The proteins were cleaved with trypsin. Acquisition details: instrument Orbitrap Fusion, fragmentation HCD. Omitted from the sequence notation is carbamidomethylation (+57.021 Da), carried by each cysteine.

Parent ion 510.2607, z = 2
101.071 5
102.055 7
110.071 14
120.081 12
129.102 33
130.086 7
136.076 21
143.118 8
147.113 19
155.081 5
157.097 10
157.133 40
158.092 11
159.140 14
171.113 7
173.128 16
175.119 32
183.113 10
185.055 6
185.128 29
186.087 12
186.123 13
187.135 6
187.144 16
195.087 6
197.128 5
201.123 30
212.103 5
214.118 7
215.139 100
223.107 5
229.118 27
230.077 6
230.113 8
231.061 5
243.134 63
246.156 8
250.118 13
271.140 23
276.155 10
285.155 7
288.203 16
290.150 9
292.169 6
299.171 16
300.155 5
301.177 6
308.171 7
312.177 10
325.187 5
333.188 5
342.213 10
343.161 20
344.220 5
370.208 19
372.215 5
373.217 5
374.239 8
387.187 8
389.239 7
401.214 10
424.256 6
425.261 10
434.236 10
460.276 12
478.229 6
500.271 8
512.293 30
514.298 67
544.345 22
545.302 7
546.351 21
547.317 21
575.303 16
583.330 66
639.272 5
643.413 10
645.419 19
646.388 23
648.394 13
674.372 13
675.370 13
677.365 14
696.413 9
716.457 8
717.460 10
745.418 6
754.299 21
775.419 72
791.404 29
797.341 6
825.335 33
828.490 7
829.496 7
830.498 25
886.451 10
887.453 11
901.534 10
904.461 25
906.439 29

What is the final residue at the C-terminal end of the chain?
Arginine, written R.

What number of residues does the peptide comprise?
Length: 8 residues.

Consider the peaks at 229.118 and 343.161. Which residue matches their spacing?
Measured gap 114.043 versus residue mass 114.043: a match to asparagine (N).

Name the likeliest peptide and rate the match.
1. IDNYPELR (confident)

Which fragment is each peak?
175.119 [y1], 288.203 [y2], 514.298 [y4], 677.365 [y5], 791.404 [y6], 229.118 [b2], 343.161 [b3], 158.092 [y1-NH3], 201.123 [a2], 102.055 [imm(E)], 136.076 [imm(Y)]

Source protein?
Protein YciE (yciE, P21363), residues 32 to 39.

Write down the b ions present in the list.
b2 and b3.

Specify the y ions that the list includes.
y1, y2, y4, y5 and y6.

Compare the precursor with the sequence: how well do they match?
The error is -1.5 ppm, given a calculated m/z of 510.2615.